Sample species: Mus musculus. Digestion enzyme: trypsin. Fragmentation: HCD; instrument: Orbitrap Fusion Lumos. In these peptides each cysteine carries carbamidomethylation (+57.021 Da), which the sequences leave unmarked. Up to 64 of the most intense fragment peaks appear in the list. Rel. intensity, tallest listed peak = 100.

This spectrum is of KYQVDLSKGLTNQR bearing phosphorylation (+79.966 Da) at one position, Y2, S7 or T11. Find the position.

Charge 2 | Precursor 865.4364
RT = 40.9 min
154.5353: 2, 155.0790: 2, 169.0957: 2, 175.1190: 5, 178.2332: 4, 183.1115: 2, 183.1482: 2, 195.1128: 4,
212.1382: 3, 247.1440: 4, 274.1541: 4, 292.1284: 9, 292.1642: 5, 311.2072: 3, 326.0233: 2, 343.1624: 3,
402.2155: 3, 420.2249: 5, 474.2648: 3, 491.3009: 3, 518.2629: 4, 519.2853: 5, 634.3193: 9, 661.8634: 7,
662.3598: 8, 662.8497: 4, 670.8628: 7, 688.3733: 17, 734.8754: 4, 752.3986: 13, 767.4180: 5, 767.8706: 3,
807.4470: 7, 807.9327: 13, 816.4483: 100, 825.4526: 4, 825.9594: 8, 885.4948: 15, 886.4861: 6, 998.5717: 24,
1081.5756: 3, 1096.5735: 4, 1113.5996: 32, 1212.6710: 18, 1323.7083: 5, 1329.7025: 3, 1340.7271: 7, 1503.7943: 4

The site is S7: KYQVDLS[Phospho]KGLTNQR. The observation of y4 at 518.2629 and y6 at 688.3733 is consistent with S7 and inconsistent with T11. The fragment evidence, b2 at 292.1642, b3 at 420.2249 and b5 at 634.3193, agrees with S7 but not with Y2.

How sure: near certain
Peaks accounted for: y1 175.1190, b2-H2O 274.1541, internal-YQ 292.1284, b2 292.1642, internal-QVD 343.1624, b3-H2O 402.2155, b3 420.2249, a4 491.3009, y4 518.2629, b4 519.2853, b5 634.3193, y12-H3PO4^2 670.8628, y6 688.3733, y13-H3PO4^2 752.3986, precursor-H3PO4^2 816.4483, y8-H3PO4 885.4948, y9-H3PO4 998.5717, y10-H3PO4 1113.5996, y11-H3PO4 1212.6710, b12-H3PO4 1329.7025, y12-H3PO4 1340.7271, y13-H3PO4 1503.7943